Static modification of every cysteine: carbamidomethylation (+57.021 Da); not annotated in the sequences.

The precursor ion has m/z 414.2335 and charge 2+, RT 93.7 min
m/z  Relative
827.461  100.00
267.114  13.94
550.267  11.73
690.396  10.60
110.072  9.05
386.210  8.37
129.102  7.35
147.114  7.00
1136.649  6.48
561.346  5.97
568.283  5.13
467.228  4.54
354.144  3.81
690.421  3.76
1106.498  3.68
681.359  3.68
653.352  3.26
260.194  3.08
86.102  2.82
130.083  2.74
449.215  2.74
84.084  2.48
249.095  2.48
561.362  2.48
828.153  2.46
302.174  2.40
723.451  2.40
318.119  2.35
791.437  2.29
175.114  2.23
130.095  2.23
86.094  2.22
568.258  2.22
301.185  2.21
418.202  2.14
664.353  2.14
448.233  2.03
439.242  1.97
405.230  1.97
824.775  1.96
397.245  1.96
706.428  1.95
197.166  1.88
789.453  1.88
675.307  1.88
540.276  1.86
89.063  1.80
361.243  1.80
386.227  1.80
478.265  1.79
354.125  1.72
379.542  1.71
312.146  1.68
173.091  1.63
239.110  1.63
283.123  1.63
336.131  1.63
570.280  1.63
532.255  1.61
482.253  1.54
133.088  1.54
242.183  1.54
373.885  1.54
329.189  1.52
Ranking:
1) HESITLK - confident
Modified residues: none | Chemical formula: C36H62N10O12 | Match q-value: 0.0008 | Observed mass: 826.452 Da
Labelled peaks: 147.114 = y1; 260.194 = y2; 361.243 = y3; 561.362 = y5; 690.396 = y6; 267.114 = b2; 354.144 = b3; 467.228 = b4; 568.283 = b5; 681.359 = b6; 129.102 = y1-18; 249.095 = b2-18; 336.131 = b3-18; 449.215 = b4-18; 550.267 = b5-18; 239.110 = a2; 540.276 = a5; 405.230 = p-18^2; 827.461 = p; 302.174 = int(SIT); 86.094 = imm. L/I; 110.072 = imm. H

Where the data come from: Recorded for this sample: organism: Helicobacter pylori. For digestion, trypsin was used.